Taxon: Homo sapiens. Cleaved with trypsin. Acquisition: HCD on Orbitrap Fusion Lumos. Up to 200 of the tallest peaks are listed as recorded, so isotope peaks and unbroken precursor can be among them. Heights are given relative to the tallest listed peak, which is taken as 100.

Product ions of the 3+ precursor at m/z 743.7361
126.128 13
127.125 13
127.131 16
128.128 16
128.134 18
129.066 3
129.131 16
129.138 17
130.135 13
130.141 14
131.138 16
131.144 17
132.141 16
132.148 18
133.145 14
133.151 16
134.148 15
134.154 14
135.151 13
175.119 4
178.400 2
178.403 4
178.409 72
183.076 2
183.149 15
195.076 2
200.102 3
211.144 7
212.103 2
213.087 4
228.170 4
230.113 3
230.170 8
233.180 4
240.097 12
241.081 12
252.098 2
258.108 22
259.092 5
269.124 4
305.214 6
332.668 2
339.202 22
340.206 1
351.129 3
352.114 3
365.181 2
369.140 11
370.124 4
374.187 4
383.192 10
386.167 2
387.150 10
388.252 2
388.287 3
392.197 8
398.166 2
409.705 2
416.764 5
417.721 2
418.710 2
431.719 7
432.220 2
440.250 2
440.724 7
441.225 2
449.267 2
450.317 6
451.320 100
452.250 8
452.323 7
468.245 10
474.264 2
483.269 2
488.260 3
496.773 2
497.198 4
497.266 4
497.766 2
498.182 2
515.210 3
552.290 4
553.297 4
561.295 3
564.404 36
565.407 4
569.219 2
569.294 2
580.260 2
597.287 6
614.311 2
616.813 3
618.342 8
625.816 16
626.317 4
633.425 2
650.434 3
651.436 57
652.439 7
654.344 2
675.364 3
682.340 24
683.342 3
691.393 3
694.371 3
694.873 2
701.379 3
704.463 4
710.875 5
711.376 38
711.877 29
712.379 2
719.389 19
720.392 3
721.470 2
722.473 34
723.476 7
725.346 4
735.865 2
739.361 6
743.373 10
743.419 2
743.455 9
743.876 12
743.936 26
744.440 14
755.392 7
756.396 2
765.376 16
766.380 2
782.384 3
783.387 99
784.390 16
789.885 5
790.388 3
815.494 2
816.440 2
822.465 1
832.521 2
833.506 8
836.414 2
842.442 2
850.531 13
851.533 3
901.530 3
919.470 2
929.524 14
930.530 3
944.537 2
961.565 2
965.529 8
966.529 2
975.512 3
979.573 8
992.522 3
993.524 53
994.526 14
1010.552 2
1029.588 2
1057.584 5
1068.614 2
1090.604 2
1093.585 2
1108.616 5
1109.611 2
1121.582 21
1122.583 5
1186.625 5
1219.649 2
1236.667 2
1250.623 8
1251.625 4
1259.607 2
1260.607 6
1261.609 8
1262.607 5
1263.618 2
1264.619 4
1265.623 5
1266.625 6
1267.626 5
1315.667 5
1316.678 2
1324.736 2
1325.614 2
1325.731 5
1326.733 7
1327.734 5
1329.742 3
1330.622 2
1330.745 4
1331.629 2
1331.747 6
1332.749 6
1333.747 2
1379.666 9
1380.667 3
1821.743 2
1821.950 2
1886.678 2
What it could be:
1. [TMTpro]-M[Oxidation]TETPIQEEQASIK[TMTpro] [very strong]
Modified residues: a TMTpro tag on the N-terminus, oxidation on M1 and a TMTpro tag on K14
Formula: C83[13C]14H163N19[15N]4O33S
Calculated mass: 2228.1855 Da
Matched intensity: 68%
Bonds covered: 12 of 13
Species: Homo sapiens
Neutral mass: 2228.186 Da
Residues the ladder does not order: P5-I6
Assignments: 126.13 = reporter, 127.13 = reporter, 127.13 = reporter, 128.13 = reporter, 128.13 = reporter, 129.13 = reporter, 129.14 = reporter, 130.14 = reporter, 130.14 = reporter, 131.14 = reporter, 131.14 = reporter, 132.14 = reporter, 132.15 = reporter, 133.15 = reporter, 133.15 = reporter, 134.15 = reporter, 134.15 = reporter, 135.15 = reporter, 183.15 = internal-PI-CO, 200.10 = internal-QA, 211.14 = internal-PI, 230.11 = internal-QE-CO, 240.10 = internal-QE-H2O, 241.08 = internal-EE-H2O, 258.11 = internal-QE, 259.09 = internal-EE, 305.21 = intact tag, 339.20 = internal-PIQ, 340.21 = internal-PIQ isotope, 369.14 = internal-QEE-H2O, 387.15 = internal-QEE, 416.76 = y5-H2O++, 440.25 = internal-TPIQ, 451.32 = y1, 452.25 = b1, 452.32 = y1 isotope, 468.25 = internal-PIQE, 515.21 = internal-QEEQ, 553.30 = b2, 564.40 = y2, 565.41 = y2 isotope, 597.29 = internal-PIQEE, 618.34 = b3-CH4SO, 633.43 = y3-H2O, 651.44 = y3, 652.44 = y3 isotope, 654.34 = a3, 682.34 = b3, 683.34 = b3 isotope, 704.46 = y4-H2O, 719.39 = b4-CH4SO, 720.39 = b4-CH4SO isotope, 722.47 = y4, 723.48 = y4 isotope, 725.35 = internal-PIQEEQ, 755.39 = a4, 756.40 = a4 isotope, 765.38 = b4-H2O, 766.38 = b4-H2O isotope, 783.39 = b4, 784.39 = b4 isotope, 816.44 = b5-CH4SO, 832.52 = y5-H2O, 833.51 = y5-NH3, 850.53 = y5, 851.53 = y5 isotope, 929.52 = b6-CH4SO, 930.53 = b6-CH4SO isotope, 961.57 = y6-H2O, 965.53 = a6, 966.53 = a6 isotope, 975.51 = b6-H2O, 979.57 = y6, 993.52 = b6, 994.53 = b6 isotope, 1057.58 = b7-CH4SO, 1090.60 = y7-H2O, 1093.59 = a7, 1108.62 = y7, 1109.61 = y7 isotope, 1121.58 = b7, 1122.58 = b7 isotope, 1186.63 = b8-CH4SO, 1219.65 = y8-NH3, 1236.67 = y8, 1250.62 = b8, 1251.63 = b8 isotope, 1315.67 = b9-CH4SO, 1316.68 = b9-CH4SO isotope, 1331.75 = y9-H2O, 1332.75 = y9-H2O isotope, 1333.75 = y9-H2O 2nd isotope, 1379.67 = b9, 1380.67 = b9 isotope